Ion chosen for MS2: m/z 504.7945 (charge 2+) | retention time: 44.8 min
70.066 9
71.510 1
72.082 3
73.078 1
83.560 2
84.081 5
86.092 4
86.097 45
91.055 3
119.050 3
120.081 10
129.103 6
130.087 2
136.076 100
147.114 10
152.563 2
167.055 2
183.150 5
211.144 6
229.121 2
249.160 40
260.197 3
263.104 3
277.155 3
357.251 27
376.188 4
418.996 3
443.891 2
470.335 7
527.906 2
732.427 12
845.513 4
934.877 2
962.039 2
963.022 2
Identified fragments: P immonium 70.066, K-NH3 immonium 84.081, L/I immonium 86.097, F immonium 120.081, y1-H2O 129.103, y1-NH3 130.087, Y immonium 136.076, y1 147.114, internal LP-CO 183.150, internal LP 211.144, a2 249.160, y2 260.197, internal FD 263.104, b2 277.155, y3 357.251, internal LFD 376.188, y4 470.335, y6 732.427, y7 845.513
Top hit: YLFDLPLK (0.99)
Mods: none
Intensity explained: 89%
Backbone bonds with an ion: 6 of 7
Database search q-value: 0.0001
Source protein: Leucine-rich repeat and calponin homology domain-containing protein 2 (LRCH2, Q5VUJ6)
Position in protein: 175-182
Order not shown by the fragments: F3-D4

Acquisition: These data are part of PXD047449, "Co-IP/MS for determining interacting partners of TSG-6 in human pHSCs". The sample material stems from Homo sapiens. Proteins were subjected to digestion with trypsin. Instrument and fragmentation method: Orbitrap Fusion, HCD.